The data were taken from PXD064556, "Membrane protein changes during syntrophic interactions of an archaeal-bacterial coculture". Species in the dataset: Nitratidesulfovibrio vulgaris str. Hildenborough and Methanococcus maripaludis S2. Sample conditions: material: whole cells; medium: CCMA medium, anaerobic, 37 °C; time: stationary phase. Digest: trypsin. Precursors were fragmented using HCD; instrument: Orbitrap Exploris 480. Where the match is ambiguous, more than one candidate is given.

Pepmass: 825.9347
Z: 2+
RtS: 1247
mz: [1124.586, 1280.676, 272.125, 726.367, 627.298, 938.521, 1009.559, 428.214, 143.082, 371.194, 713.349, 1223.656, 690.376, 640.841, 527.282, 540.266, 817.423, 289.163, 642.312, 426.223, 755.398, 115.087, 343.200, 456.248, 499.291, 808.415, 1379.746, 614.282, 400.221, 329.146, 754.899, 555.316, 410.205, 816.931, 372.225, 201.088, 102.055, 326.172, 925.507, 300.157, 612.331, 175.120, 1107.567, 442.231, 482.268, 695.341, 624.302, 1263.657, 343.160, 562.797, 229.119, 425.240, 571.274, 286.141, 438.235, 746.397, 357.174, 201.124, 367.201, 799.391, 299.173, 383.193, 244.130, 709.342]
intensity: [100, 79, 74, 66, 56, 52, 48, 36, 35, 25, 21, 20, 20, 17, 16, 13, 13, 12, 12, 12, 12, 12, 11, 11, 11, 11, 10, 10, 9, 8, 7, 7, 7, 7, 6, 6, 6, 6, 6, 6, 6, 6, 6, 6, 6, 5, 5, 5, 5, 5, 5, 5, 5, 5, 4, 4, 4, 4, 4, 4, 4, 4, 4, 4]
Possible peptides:
#1 AAEVGVDAIVVSNHGGR: confident
Mods: none
Formula: C69H115N23O24
Monoisotopic mass: 1649.8485 Da
Mass error: +3.8 ppm
Matched intensity: 89%
Backbone bonds with an ion: 13 of 16
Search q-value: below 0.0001
Protein: Dehydrogenase, FMN-dependent family (DVU_2784, Q727S1)
Protein positions: 224-240
Species: Nitratidesulfovibrio vulgaris
Observed mass: 1649.855 Da
Assignments: imm E = 102.055, a2 = 115.087, b2 = 143.082, y1 = 175.120, int AE = 201.088, int EV-CO = 201.124, int EV = 229.119, a3 = 244.130, b3 = 272.125, int EVG = 286.141, y3 = 289.163, int AEV = 300.157, int GVDA = 343.160, a4 = 343.200, b4 = 371.194, a5 = 400.221, b5-H2O = 410.205, y4 = 426.223, b5 = 428.214, a6 = 499.291, b6 = 527.282, y5 = 540.266, y11^2+ = 562.797, y12^2+ = 612.331, b7-H2O = 624.302, y6 = 627.298, y13^2+ = 640.841, b7 = 642.312, y14^2+ = 690.376, b8-H2O = 695.341, y7-NH3 = 709.342, b8 = 713.349, y7 = 726.367, y15^2+ = 754.899, y15^2+ isotope = 755.398, prec-H2O^2+ = 816.931, prec-NH3^2+ = 817.423, b10 = 925.507, y9 = 938.521, y10 = 1009.559, y11-NH3 = 1107.567, y11 = 1124.586, y12 = 1223.656, y13-NH3 = 1263.657, y13 = 1280.676, y14 = 1379.746